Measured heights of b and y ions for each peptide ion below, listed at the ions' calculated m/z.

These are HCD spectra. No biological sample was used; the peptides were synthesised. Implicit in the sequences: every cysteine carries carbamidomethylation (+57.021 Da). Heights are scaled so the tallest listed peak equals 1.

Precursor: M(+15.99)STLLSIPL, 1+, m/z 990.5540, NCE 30
229.1547 0.31 <y2>
235.0747 0.60 <b2>
336.1224 0.48 <b3>
449.2065 1.00 <b4>
562.2905 0.48 <b5>
649.3225 0.31 <b6>

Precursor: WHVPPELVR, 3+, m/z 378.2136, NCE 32
175.1190 0.67 <y1>
194.1394 0.01 <y3++>
260.6370 0.05 <b4++>
274.1874 0.44 <y2>
307.1870 0.03 <y5++>
324.1455 0.75 <b2>
355.7134 0.03 <y6++>
387.2714 0.90 <y3>
423.2139 1.00 <b3>
516.3140 0.44 <y4>
520.2667 0.17 <b4>
613.3668 0.30 <y5>
710.4196 0.04 <y6>
746.3621 0.03 <b6>

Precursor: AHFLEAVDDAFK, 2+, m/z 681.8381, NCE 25
147.1128 0.07 <y1>
209.1033 1.00 <b2>
294.1812 0.06 <y2>
356.1717 0.57 <b3>
365.2183 0.08 <y3>
469.2558 0.16 <b4>
480.2453 0.09 <y4>
499.7325 0.01 <b9++>
595.2722 0.08 <y5>
598.2984 0.12 <b5>
646.3195 0.27 <y11++>
669.3355 0.07 <b6>
694.3406 0.08 <y6>
765.3777 0.19 <y7>
768.4039 0.05 <b7>
883.4308 0.03 <b8>
894.4203 0.28 <y8>
998.4578 0.05 <b9>
1007.5044 0.46 <y9>
1069.4949 0.06 <b10>
1154.5729 0.92 <y10>
1216.5634 0.03 <b11>